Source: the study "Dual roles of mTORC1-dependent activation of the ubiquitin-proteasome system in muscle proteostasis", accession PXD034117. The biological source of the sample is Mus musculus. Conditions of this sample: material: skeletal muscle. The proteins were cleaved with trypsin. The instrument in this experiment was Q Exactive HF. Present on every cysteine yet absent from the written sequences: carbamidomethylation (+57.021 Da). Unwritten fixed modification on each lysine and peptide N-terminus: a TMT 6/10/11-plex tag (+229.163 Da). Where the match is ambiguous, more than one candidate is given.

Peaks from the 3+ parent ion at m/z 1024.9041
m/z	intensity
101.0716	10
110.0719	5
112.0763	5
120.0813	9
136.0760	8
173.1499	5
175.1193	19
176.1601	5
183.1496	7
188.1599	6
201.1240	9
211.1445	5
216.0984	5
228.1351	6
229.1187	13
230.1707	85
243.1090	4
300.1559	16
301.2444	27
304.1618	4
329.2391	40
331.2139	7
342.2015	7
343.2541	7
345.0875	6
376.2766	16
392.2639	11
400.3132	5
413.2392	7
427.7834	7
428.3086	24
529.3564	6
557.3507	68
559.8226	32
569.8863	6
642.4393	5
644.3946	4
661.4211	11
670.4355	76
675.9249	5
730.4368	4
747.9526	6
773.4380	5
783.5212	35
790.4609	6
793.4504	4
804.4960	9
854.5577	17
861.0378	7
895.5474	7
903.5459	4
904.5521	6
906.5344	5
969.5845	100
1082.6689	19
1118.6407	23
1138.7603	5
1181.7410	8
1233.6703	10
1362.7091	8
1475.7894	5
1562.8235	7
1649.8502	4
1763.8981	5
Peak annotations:
y1+	175.1193
y2+	304.1618
y3+	661.4211
y3++	331.2139
y4+	790.4609
y5+	903.5459
y7+	1118.6407
y7++	559.8226
y8+	1233.6703
y9+	1362.7091
y10+	1475.7894
y11+	1562.8235
y12+	1649.8502
y13+	1763.8981
b1+	329.2391
b2+	428.3086
b3+	557.3507
b4+	670.4355
b5+	783.5212
b6+	854.5577
b7+	969.5845
b8+	1082.6689
b9+	1181.7410
y3-NH3+	644.3946
y4-NH3+	773.4380
a1+	301.2444
a2+	400.3132
a3+	529.3564
a4+	642.4393
int SL	201.1240
int SQ	216.0984
int VQ	228.1351
int VE	229.1187
int QN	243.1090
int LAD	300.1559
int VEL	342.2015
int LLAD	413.2392
Imm-Q	101.0716
cleaved tag	230.1707
Best match: VVELLADIVQNSSLEDSQIEKER (almost certain)
Matched intensity: 82%
Protein: Cytochrome b-c1 complex subunit 1, mitochondrial (Uqcrc1, Q9CZ13)
Neutral mass: 3071.690 Da